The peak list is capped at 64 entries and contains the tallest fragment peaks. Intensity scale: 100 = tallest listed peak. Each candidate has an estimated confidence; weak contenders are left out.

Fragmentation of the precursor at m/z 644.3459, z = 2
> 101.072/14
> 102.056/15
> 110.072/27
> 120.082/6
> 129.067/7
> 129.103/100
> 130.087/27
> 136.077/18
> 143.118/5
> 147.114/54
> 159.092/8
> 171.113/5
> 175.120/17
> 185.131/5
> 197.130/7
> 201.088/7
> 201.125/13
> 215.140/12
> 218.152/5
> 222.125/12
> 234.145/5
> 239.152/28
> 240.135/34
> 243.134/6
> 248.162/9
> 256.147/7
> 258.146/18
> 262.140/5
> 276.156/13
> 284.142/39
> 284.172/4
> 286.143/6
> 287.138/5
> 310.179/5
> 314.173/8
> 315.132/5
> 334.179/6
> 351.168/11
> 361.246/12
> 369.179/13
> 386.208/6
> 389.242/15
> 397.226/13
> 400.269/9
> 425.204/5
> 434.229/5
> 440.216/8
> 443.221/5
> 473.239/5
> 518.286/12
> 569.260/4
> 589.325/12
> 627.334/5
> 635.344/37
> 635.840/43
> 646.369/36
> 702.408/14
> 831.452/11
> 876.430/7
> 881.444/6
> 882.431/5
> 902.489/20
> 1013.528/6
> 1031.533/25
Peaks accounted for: 147.114 [y1 +K], 276.156 [y2 +E], 389.242 [y3 +L], 518.286 [y4 +E], 589.325 [y5 +A], 702.408 [y6 +L], 831.452 [y7 +E], 902.489 [y8 +A], 1031.533 [y9 +E], 386.208 [b3 +QKE], 129.103 [y1-H2O], 130.087 [y1-NH3], 258.146 [y2-H2O], 1013.528 [y9-H2O], 239.152 [b2-H2O], 240.135 [b2-NH3], 369.179 [b3-NH3], 440.216 [b4-NH3], 569.260 [b5-NH3], 881.444 [b8-H2O], 882.431 [b8-NH3], 101.072 [a1], 635.344 [parent-H2O 2+], 635.840 [parent-NH3 2+], 185.131 [internal LA], 201.088 [internal EA], 215.140 [internal EL-CO], 243.134 [internal EL], 314.173 [internal AEL], 102.056 [immonium E]
Leading candidate: QKEAELAELEK
P(correct): 0.99
Modified residues: none | Formula: C55H94N14O21 | Precursor error: +4.2 ppm | Share of listed intensity explained: 63% | Cleavages seen: 9 of 10 | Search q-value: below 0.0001 | Source protein: Ist2p (IST2, A0A1D8PE41) | Protein positions: 732-742 | Species: Candida albicans | Residues the ladder does not order: Q1-K2

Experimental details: Sample from Candida albicans. Conditions of this sample: material: isolated mitochondria; extract: FASP trypsin digest. Digestion enzyme: trypsin. Spectra were acquired by HCD fragmentation; the instrument was LTQ Orbitrap Elite.